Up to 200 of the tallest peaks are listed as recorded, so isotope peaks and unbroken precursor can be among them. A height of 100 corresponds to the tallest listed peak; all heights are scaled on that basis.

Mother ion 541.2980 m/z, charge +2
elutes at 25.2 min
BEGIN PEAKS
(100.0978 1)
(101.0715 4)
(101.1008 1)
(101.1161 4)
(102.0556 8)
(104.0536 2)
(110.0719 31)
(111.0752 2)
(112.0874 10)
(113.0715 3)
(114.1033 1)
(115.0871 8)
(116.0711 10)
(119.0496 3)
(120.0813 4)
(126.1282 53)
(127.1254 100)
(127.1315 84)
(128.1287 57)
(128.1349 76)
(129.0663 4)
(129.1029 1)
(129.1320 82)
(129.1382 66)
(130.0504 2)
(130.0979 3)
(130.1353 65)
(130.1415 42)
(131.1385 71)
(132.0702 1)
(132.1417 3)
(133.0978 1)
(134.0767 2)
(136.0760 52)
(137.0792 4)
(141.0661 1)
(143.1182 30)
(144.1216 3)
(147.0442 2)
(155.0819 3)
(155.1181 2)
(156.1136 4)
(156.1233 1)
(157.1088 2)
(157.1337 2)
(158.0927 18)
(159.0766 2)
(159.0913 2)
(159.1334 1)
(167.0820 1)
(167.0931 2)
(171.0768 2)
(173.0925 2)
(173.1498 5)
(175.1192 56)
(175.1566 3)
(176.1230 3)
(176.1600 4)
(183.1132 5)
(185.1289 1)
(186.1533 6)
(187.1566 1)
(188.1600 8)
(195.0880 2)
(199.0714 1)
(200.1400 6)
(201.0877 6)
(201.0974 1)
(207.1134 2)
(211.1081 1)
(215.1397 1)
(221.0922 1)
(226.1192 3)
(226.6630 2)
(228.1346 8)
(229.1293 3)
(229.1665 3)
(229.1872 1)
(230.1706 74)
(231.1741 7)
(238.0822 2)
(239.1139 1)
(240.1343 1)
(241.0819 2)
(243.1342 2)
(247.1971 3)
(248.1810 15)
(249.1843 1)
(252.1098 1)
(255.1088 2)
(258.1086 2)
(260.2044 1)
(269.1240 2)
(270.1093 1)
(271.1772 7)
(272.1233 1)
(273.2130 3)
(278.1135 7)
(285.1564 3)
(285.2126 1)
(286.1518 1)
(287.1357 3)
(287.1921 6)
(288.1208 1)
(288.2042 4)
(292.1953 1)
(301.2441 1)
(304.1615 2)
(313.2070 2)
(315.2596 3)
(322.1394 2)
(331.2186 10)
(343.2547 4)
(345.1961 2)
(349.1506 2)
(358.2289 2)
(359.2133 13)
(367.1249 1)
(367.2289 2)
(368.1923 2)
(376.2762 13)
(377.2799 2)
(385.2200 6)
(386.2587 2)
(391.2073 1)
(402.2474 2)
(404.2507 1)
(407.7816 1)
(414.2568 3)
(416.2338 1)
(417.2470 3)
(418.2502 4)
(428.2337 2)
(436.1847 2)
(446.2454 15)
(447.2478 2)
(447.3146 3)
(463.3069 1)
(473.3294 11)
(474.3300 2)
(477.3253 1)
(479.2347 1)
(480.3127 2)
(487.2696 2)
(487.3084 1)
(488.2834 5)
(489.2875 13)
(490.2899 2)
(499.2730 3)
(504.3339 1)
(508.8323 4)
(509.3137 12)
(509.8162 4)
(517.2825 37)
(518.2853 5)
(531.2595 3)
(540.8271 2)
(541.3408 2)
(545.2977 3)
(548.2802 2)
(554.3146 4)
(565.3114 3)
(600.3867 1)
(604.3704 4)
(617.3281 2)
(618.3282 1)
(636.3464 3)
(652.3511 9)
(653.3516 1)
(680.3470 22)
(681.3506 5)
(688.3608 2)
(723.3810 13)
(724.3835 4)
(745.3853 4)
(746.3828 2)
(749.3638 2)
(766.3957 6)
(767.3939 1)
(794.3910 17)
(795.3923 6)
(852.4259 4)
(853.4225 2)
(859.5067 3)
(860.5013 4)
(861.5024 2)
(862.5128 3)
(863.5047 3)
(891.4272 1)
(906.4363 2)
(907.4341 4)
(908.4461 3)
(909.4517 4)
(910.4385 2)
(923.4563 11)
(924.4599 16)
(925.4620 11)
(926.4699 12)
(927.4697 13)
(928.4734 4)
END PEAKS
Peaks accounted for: 175.1192: y1 +R; 288.2042: y2 +L; 402.2474: y3 +N; 565.3114: y4 +Y; 636.3464: y5 +A; 723.3810: y6 +S; 359.2133: b1 +[TMT6plex]-E; 446.2454: b2 +S; 517.2825: b3 +A; 680.3470: b4 +Y; 794.3910: b5 +N; 157.1088: y1-H2O; 158.0927: y1-NH3; 271.1772: y2-NH3; 385.2200: y3-NH3; 548.2802: y4-NH3; 428.2337: b2-H2O; 499.2730: b3-H2O; 331.2186: a1; 418.2502: a2; 489.2875: a3; 652.3511: a4; 766.3957: a5; 322.1394: internal SAY; 349.1506: internal AYN; 436.1847: internal SAYN; 102.0556: imm(E); 112.0874: imm(R-NH3); 136.0760: imm(Y); 230.1706: tag ion; 126.1282: tag reporter; 127.1254: tag reporter; 127.1315: tag reporter; 128.1287: tag reporter; 128.1349: tag reporter; 129.1320: tag reporter; 129.1382: tag reporter; 130.1353: tag reporter; 130.1415: tag reporter; 131.1385: tag reporter; 132.1417: tag reporter isotope; 137.0792: imm(Y) isotope; 176.1230: y1 isotope; 231.1741: tag ion isotope; 447.2478: b2 isotope; 490.2899: a3 isotope; 518.2853: b3 isotope; 653.3516: a4 isotope; 681.3506: b4 isotope; 724.3835: y6 isotope; 767.3939: a5 isotope; 795.3923: b5 isotope
Assignment: [TMT6plex]-ESAYNLR (0.99)
Calculated monoisotopic mass: 1080.5767 Da
Precursor mass error: +4.4 ppm
Bond coverage: 6 of 6
Source protein: Torsin-1A-interacting protein 1 (Tor1aip1, Q921T2)
Taxon: Mus musculus
Measured neutral mass: 1080.581 Da

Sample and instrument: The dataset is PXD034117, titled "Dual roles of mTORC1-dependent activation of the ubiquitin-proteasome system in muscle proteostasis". Sample source (organism): Mus musculus. Experimental condition: material: skeletal muscle. enzyme=trypsin. Instrument of acquisition: Q Exactive HF.